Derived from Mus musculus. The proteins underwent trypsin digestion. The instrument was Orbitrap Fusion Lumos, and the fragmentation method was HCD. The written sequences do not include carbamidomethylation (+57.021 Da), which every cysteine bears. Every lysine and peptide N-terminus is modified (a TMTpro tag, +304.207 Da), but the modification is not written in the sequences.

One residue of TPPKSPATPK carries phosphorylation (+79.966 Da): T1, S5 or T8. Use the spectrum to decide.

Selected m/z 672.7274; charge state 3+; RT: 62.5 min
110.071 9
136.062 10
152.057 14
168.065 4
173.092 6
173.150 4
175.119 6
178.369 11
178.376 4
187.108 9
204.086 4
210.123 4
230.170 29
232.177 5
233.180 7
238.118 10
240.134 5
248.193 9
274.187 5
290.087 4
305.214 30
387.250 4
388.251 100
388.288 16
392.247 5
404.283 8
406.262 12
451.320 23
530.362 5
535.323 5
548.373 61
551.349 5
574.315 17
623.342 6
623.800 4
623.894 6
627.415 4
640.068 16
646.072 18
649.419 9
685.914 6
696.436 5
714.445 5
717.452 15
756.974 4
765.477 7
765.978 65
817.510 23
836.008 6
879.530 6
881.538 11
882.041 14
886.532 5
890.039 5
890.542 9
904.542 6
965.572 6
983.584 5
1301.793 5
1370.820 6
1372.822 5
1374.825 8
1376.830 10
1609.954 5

Ion(s) y8++ at 717.452, y9++ at 765.978 and y6 at 904.542: match for T1, no match for S5. Agreement with y8++ at 717.452, y9++ at 765.978 and y5 at 817.510 is found for T1 but not for T8. Modification site T1, peptide T(+79.97)PPKSPATPK.

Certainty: 95%
Assignments: {"305.214": "intact tag", "451.320": "y1", "530.362": "y2-H2O", "548.373": "y2", "551.349": "b5-H3PO4++", "627.415": "int(PPK)", "640.068": "parent-H3PO4+++", "649.419": "y3", "685.914": "b8-H3PO4++", "714.445": "int(PPKS)", "717.452": "y8++", "756.974": "y9-H2O++", "765.978": "y9++", "817.510": "y5", "886.532": "y6-H2O", "904.542": "y6", "1370.820": "b8-H3PO4"}